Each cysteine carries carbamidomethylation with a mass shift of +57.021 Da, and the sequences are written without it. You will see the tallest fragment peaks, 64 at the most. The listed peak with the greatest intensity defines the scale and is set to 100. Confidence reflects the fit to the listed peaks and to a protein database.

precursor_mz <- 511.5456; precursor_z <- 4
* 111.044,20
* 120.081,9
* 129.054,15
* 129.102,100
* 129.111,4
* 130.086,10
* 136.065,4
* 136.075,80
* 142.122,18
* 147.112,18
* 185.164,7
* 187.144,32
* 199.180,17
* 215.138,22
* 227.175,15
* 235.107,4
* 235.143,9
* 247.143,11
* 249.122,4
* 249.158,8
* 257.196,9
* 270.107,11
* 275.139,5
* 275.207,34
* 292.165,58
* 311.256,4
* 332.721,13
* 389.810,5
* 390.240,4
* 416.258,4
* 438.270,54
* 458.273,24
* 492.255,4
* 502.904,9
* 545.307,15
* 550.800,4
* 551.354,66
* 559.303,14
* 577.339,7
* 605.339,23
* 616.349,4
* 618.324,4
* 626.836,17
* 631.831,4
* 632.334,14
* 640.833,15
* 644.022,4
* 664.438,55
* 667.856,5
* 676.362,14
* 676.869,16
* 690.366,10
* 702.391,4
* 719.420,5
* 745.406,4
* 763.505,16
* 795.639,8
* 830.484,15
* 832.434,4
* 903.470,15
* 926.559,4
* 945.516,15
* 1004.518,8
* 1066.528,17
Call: ITSRFPKDTAYVLLYKK
Confidence in the match: almost certain
PTMs: none
Elemental formula: C97H155N23O25
Calculated monoisotopic mass: 2042.1564 Da
Error: -1.5 ppm
Explained intensity: 72%
Cleavages seen: 14 of 16
Protein match: Ubiquitin carboxyl-terminal hydrolase 38 (USP38, Q8NB14)
Organism: Homo sapiens
Neutral mass: 2042.153 Da
Fragment assignments:
  120.08 immonium F
  129.10 y1-18
  129.11 immonium R
  130.09 y1-17
  136.08 immonium Y
  147.11 y1
  187.14 a2
  199.18 LL-28 internal
  215.14 b2
  227.18 LL internal
  235.11 AY internal
  257.20 y2-18
  275.21 y2
  292.17 YK internal
  332.72 y5^2
  390.24 LLY internal
  438.27 y3
  458.27 b4
  492.26 TSRF internal
  551.35 y4
  559.30 b10^2
  605.34 b5
  631.83 b11-18^2
  640.83 b11^2
  644.02 y16^3
  664.44 y5
  690.37 b12^2
  702.39 b6
  763.51 y6
  830.48 b7
  926.56 y7
  945.52 b8

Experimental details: The sample material stems from Homo sapiens. The proteins were cleaved with trypsin. MS/MS fragmentation: HCD.